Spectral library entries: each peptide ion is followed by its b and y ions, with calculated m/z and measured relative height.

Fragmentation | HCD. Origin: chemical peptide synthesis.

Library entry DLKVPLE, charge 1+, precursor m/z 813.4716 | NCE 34
148.060;1% y1
229.118;5% b2
261.145;7% y2
357.213;26% b3
358.197;37% y3
456.282;100% b4
457.266;10% y4
553.334;2% b5
585.361;2% y5
666.419;1% b6
698.445;1% y6

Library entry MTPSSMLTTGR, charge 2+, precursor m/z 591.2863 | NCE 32
175.119;7% y1
232.140;3% y2
233.095;19% b2
333.188;5% y3
434.236;25% y4
475.242;100% y9²⁺
525.766;7% y10²⁺
547.320;26% y5
678.360;16% y6
765.392;47% y7
852.424;52% y8
949.477;83% y9
1050.525;4% y10

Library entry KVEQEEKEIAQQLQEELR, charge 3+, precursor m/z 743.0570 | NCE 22
175.119;24% y1
228.171;20% b2
288.203;66% y2
357.213;16% b3
394.219;5% y6²⁺
417.246;20% y3
458.248;8% y7²⁺
485.272;8% b4
500.751;20% b8²⁺
522.278;25% y8²⁺
546.288;38% y4
557.293;53% b9²⁺
557.796;44% y9²⁺
592.812;48% b10²⁺
614.314;20% b5
656.841;62% b11²⁺
674.347;95% y5
678.859;9% y11²⁺
720.870;87% b12²⁺
777.412;100% b13²⁺
787.431;88% y6
807.428;19% y13²⁺
841.441;28% b14²⁺
871.452;8% b7
871.950;14% y14²⁺
905.963;24% b15²⁺
915.489;54% y7
935.979;23% y15²⁺
970.484;57% b16²⁺
1000.495;68% b8
1000.500;68% y16²⁺
1027.026;20% b17²⁺
1043.548;40% y8
1050.034;46% y17²⁺
1113.579;12% b9
1114.585;36% y9
1184.616;16% b10
1227.669;4% y10
1312.674;7% b11

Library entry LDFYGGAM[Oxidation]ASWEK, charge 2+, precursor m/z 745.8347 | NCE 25
147.113;8% y1
229.118;24% b2
276.155;6% y2
376.187;41% b3
462.235;9% y3
476.713;1% y9²⁺
539.250;6% b4
549.267;12% y4
558.245;11% y10²⁺
596.271;4% b5
620.304;8% y5
631.779;31% y11²⁺
689.293;1% y12²⁺
724.330;5% b7
767.339;9% y6
838.376;6% y7
871.365;2% b8
895.398;22% y8
952.419;100% y9
1115.483;36% y10
1262.551;8% y11
1377.578;5% y12

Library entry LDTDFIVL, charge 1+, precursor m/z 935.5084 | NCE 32
229.118;51% b2
231.170;11% y2
330.166;29% b3
445.193;79% b4
592.261;100% b5
705.345;14% b6
804.414;2% b7

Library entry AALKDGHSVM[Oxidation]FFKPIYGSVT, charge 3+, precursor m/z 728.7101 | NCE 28
110.071;36% immonium H
120.066;100% y1
143.081;24% b2
219.134;62% y2
256.166;12% b3
347.188;21% b7²⁺
363.187;4% y4
390.704;49% b8²⁺
440.238;20% b9²⁺
499.287;19% b5
513.755;43% b10²⁺
526.251;15% y5
556.309;7% b6
587.290;26% b11²⁺
639.335;9% y6
660.824;35% b12²⁺
693.368;44% b7
724.871;25% b13²⁺
736.388;17% y7
773.398;7% b14²⁺
780.400;24% b8
829.940;19% b15²⁺
864.483;18% y8
879.468;42% b9
911.471;19% b16²⁺
939.982;14% b17²⁺
964.982;9% y17²⁺
983.498;96% b18²⁺
1011.551;13% y9
1026.504;11% b10
1033.032;12% b19²⁺
1158.619;12% y10
1173.572;16% b11
1305.655;12% y11
1320.641;22% b12
1448.735;12% b13

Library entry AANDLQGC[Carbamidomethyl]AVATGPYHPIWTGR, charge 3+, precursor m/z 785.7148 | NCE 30
143.081;19% b2
175.119;16% y1
232.140;8% y2
257.124;19% b3
333.188;14% y3
372.151;66% b4
433.735;9% y7²⁺
485.235;27% b5
519.267;24% y4
563.793;8% y9²⁺
592.304;20% y10²⁺
613.294;7% b6
632.352;4% y5
642.828;27% y11²⁺
670.315;8% b7
678.346;47% y12²⁺
727.881;25% y13²⁺
729.404;100% y6
763.399;22% y14²⁺
843.414;10% y15²⁺
866.463;20% y7
871.925;73% y16²⁺
935.954;28% y17²⁺
992.497;15% y18²⁺
1029.526;8% y8
1050.010;5% y19²⁺
1126.579;19% y9
1183.601;32% y10
1284.648;26% y11
1355.686;36% y12
1454.754;8% y13